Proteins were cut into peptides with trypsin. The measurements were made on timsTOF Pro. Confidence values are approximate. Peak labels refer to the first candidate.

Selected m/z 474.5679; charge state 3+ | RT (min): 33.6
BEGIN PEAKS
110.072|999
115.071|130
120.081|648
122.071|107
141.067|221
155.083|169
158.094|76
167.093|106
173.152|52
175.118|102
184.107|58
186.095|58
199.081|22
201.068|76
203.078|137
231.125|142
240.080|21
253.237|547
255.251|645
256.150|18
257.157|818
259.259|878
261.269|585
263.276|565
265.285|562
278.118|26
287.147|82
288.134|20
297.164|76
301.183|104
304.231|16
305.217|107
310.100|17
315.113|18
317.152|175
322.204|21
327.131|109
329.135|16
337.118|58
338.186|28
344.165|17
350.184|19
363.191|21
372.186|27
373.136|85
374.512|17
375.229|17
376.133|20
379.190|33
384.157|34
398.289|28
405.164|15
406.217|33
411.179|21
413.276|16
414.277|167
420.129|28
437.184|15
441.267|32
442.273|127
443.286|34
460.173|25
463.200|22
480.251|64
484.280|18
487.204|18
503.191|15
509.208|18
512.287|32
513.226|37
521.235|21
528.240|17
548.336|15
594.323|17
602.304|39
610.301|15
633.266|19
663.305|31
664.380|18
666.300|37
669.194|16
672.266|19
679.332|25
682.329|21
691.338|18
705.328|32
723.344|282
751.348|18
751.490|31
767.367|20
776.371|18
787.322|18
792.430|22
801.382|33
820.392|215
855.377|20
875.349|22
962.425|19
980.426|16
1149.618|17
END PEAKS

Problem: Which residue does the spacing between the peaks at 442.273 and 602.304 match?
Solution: Here the gap is 160.031, a match for cysteine (C) with carbamidomethylation with its residue mass of 160.031.

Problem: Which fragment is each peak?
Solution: 175.118 (y1), 480.251 (y4), 723.344 (y7), 820.392 (y8), 980.426 (y9), 442.273 (b1), 602.304 (b2), 350.184 (b3(2+)), 158.094 (y1-17), 705.328 (y7-18), 962.425 (y9-18), 414.277 (a1), 315.113 (int. C(+57.02)PG), 110.072 (imm(H)), 120.081 (imm(F)), 305.217 (tag ion)

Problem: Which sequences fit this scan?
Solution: (+304.21)-HC(+57.02)PGGEGTFR
Confidence in the match: 95%